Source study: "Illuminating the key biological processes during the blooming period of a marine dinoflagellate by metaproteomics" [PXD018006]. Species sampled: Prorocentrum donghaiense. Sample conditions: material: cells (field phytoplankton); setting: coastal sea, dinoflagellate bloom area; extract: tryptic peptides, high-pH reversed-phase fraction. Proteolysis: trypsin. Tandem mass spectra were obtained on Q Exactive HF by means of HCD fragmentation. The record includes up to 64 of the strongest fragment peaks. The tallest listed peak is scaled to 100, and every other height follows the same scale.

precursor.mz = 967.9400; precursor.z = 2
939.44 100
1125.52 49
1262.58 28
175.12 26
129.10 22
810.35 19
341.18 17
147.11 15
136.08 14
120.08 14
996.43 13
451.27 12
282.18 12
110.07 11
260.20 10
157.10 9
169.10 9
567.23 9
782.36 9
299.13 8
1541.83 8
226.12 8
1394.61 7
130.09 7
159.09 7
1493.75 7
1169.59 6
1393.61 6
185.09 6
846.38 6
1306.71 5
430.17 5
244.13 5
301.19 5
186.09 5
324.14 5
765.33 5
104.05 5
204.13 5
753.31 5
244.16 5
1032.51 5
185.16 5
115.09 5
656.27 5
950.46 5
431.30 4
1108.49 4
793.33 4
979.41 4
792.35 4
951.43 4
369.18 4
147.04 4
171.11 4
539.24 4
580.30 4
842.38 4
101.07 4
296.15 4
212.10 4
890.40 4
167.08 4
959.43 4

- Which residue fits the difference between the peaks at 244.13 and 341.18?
  The gap equals 97.05 and corresponds to proline (P), which has a residue mass of 97.05.

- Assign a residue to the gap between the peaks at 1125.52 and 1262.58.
  That is a gap of 137.06, so it matches histidine (H) (residue mass 137.06).

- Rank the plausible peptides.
  #1 VGSPSNMHWPMMEYLR 0.99

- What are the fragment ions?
  y1 175.12
y3 451.27
y4 580.30
y6 842.38
y7 939.44
y8 1125.52
y9 1262.58
y10 1393.61
y13(2+) 846.38
b2 157.10
b3 244.13
b4 341.18
b8 810.35
b9 996.43
y8-17 1108.49
b3-18 226.12
b7-17 656.27
b8-18 792.35
b8-17 793.33
b9-17 979.41
a2 129.10
a8 782.36
precursor-17(2+) 959.43
int(SP-18) 167.08
int(SP) 185.09
int(HW-28) 296.15
int(PSN) 299.13
int(HW) 324.14
int(PSNM) 430.17
int(PSNMH) 567.23
int(PSNMHW) 753.31
int(PMMEYL) 765.33
imm. M 104.05
imm. H 110.07
imm. Y 136.08
imm. W 159.09
y10 13C 1394.61